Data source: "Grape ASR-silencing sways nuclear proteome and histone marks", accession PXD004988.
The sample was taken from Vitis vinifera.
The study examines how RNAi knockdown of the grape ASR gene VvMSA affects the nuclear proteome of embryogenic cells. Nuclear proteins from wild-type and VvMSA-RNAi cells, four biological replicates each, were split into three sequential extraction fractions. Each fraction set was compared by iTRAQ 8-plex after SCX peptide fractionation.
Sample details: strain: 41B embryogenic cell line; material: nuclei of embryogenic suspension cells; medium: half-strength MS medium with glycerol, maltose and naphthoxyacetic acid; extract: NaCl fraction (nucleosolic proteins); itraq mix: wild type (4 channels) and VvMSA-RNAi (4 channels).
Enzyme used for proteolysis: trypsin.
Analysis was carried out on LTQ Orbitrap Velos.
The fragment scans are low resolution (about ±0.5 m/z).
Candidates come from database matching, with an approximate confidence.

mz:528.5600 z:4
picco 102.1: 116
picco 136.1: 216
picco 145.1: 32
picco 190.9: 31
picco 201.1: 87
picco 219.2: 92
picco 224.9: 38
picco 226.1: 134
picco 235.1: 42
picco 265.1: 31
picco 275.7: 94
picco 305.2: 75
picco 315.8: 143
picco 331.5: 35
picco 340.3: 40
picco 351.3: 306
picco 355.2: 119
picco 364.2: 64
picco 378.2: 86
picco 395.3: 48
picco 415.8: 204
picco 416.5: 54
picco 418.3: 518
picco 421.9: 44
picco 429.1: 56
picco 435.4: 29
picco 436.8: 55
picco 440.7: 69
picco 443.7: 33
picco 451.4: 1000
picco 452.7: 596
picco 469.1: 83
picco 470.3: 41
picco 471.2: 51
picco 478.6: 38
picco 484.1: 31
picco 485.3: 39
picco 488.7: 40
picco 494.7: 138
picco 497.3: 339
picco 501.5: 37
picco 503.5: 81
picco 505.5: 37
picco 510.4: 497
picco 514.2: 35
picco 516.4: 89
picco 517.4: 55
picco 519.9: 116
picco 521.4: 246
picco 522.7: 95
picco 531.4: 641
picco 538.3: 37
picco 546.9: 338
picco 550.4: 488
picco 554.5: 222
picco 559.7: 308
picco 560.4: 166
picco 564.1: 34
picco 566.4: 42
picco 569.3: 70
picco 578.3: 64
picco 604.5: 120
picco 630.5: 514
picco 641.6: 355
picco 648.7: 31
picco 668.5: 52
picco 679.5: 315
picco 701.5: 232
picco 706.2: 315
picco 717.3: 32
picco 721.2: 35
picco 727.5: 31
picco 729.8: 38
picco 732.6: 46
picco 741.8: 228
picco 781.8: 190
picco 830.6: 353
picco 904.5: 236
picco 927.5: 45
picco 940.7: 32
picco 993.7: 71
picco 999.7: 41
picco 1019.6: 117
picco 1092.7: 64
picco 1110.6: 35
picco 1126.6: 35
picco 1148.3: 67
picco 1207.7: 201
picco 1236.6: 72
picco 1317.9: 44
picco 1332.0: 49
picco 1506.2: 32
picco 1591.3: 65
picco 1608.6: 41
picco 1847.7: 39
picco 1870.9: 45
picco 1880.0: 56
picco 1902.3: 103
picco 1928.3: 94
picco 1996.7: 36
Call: (+304.21)-LLVAEYVDPQEVK(+304.21) - 99%
Modifications: an iTRAQ 8-plex tag on the N-terminus and an iTRAQ 8-plex tag on K13 | Error: -1.2 ppm | Explained intensity: 69% | Bond coverage: 11 of 12 | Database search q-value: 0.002
Peak labels: {"y1 +K(+304.21)": 451.4, "y1^2+": 226.1, "y2 +V": 550.4, "y2^2+": 275.7, "y3 +E": 679.5, "y3^2+": 340.3, "y5 +PQ": 904.5, "y5^2+": 452.7, "y6 +D": 1019.6, "y6^2+": 510.4, "y7^2+ +V": 559.7, "y8^2+ +Y": 641.6, "y9^2+ +E": 706.2, "y10^2+ +A": 741.8, "b1 +(+304.21)-L": 418.3, "b2 +L": 531.4, "b3 +V": 630.5, "b3^2+": 315.8, "b4 +A": 701.5, "b4^2+": 351.3, "b5 +E": 830.6, "b5^2+": 415.8, "b6 +Y": 993.7, "b6^2+": 497.3, "b7 +V": 1092.7, "b7^2+": 546.9, "b8 +D": 1207.7, "b8^2+": 604.5, "b11^2+ +PQE": 781.8, "y6-18^2+": 501.5, "a2": 503.5, "immonium Y": 136.1}